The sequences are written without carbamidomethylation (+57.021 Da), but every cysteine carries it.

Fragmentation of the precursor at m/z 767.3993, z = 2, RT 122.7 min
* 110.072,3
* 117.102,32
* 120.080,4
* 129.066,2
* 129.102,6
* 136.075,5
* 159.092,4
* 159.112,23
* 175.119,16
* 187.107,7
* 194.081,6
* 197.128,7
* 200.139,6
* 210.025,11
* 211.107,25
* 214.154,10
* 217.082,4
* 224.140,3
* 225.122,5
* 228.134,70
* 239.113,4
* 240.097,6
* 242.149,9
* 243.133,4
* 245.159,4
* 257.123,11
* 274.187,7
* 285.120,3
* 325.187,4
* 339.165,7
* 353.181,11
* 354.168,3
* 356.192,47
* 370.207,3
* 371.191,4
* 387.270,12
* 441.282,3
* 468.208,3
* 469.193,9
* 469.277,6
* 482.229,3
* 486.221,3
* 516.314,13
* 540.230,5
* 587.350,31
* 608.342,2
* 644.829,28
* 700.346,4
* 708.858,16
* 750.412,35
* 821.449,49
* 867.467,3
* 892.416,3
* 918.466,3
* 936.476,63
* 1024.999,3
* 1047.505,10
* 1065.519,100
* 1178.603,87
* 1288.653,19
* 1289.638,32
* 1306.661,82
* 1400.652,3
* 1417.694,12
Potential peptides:
* VQQLEDAYAELVR: 0.99
Molecular formula: C67H108N18O23
Calculated mass: 1532.7835 Da
Precursor error: +0.4 ppm
Intensity explained: 83%
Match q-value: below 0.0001
Protein match: Spectrin beta chain (beta-Spec, Q00963)
Protein positions: 610-622
Peak annotations: 136.08 -> immonium Y, 175.12 -> y1, 200.14 -> a2, 211.11 -> b2-NH3, 214.15 -> QL-CO internal, 225.12 -> LE-H2O internal, 228.13 -> b2, 242.15 -> QL internal, 243.13 -> LE internal, 257.12 -> QQ internal, 274.19 -> y2, 339.17 -> b3-NH3, 353.18 -> QLE-H2O internal, 356.19 -> b3, 370.21 -> QQL internal, 371.19 -> QLE internal, 387.27 -> y3, 441.28 -> a4, 469.28 -> b4, 486.22 -> QLED internal, 516.31 -> y4, 587.35 -> y5, 644.83 -> y11-H2O^2+, 708.86 -> y12-H2O^2+, 750.41 -> y6, 821.45 -> y7, 918.47 -> y8-H2O, 936.48 -> y8, 1047.51 -> y9-H2O, 1065.52 -> y9, 1178.60 -> y10, 1288.65 -> y11-H2O, 1289.64 -> y11-NH3, 1306.66 -> y11, 1417.69 -> y12-NH3

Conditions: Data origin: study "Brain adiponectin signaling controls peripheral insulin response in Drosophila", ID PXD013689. Sample source (organism): Drosophila melanogaster. The sample: material: whole larvae lysate; extract: anti-Myc immunoprecipitation. The proteins were cleaved with trypsin. Instrument: Q Exactive.